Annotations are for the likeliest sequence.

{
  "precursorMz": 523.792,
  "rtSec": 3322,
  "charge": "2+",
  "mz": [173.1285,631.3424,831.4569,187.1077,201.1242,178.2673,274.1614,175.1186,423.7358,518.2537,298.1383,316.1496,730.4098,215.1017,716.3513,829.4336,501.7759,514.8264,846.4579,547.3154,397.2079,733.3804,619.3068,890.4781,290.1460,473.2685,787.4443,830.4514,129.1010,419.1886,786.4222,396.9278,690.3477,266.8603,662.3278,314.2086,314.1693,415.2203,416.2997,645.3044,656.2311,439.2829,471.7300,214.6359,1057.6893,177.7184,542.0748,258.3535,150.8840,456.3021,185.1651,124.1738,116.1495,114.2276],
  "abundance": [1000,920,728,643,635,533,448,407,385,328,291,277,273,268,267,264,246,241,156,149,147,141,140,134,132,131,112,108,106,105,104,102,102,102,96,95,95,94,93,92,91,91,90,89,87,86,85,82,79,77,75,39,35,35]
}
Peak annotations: y1 +R (175.12); y4 +ICR (547.32); y4^2+ (274.16); y6 +AD (733.38); y7 +I (846.46); y7^2+ (423.74); y8^2+ +V (473.27); b2 +TV (201.12); b3 +I (314.21); y7-17 (829.43); y7-17^2+ (415.22); a2 (173.13)
Rank 1: TVIADICRR [0.99]
PTMs: none
Chemical formula: C43H79N15O13S
Calculated monoisotopic mass: 1045.5702 Da
Matched intensity: 33%
Backbone bonds with an ion: 5 of 8
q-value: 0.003
Protein's organism: Homo sapiens
Precursor neutral mass: 1045.569 Da
Order not fixed by the main ion series: A4-D5, I6-R8

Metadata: The biological source of the sample is Homo sapiens. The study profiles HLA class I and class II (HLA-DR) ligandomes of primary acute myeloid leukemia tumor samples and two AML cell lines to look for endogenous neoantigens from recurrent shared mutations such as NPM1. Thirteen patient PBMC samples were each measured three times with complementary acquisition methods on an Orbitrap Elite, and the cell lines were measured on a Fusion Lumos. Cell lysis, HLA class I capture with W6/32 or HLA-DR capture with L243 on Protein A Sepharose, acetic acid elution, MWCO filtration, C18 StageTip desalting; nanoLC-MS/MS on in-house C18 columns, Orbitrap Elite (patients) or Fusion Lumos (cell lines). Sample conditions: clinical group: acute myeloid leukemia; extract: HLA-bound peptides (immunoprecipitation). Undigested sample; no protease applied. Note that fragmentation was by HCD.